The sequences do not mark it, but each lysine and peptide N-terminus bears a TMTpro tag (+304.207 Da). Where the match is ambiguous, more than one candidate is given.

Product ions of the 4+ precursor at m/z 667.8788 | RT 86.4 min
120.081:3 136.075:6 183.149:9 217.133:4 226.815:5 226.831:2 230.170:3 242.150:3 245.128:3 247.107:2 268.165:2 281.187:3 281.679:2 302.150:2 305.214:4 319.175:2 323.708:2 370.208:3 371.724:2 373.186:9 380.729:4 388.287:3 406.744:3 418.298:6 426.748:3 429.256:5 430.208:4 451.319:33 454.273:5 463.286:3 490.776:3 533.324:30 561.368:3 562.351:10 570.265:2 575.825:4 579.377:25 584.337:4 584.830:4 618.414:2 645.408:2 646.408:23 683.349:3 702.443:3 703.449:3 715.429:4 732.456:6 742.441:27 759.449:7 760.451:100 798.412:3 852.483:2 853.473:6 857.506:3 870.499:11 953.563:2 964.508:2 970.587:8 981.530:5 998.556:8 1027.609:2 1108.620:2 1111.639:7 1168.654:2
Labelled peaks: [(451.319, "y1+ +K"), (579.377, "y2+ +Q"), (742.441, "y3+ +Y"), (371.724, "y3++"), (870.499, "y4+ +Q"), (998.556, "y5+ +Q"), (1111.639, "y6+ +L"), (418.298, "b1+ +L"), (533.324, "b2+ +D"), (646.408, "b3+ +L"), (760.451, "b4+ +N"), (857.506, "b5+ +P"), (970.587, "b6+ +I"), (1027.609, "b7+ +G"), (561.368, "y2-H2O+"), (562.351, "y2-NH3+"), (281.679, "y2-NH3++"), (852.483, "y4-H2O+"), (853.473, "y4-NH3+"), (981.530, "y5-NH3+"), (953.563, "b6-NH3+"), (1168.654, "b9-NH3+"), (618.414, "a3+"), (732.456, "a4+"), (217.133, "int(PF-CO)"), (242.150, "int(QL)"), (245.128, "int(PF)"), (268.165, "int(PIG)"), (302.150, "int(GPF)"), (370.208, "int(QLQ)"), (373.186, "int(PFQ)"), (430.208, "int(GPFQ)"), (120.081, "imm(F)"), (136.075, "imm(Y)"), (305.214, "tag ion")]
Interpretation: LDLNPIGTGPFQLQQYQK
Posterior probability: 99%
Modified residues: only the fixed ones
Theoretical neutral mass: 2667.4881 Da
Share of listed intensity explained: 78%
Bond coverage: 13 of 17
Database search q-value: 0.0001
Neutral mass: 2667.486 Da
Residues the ladder does not order: T8-Q12

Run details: Digestion: trypsin. Run on Orbitrap Fusion Lumos.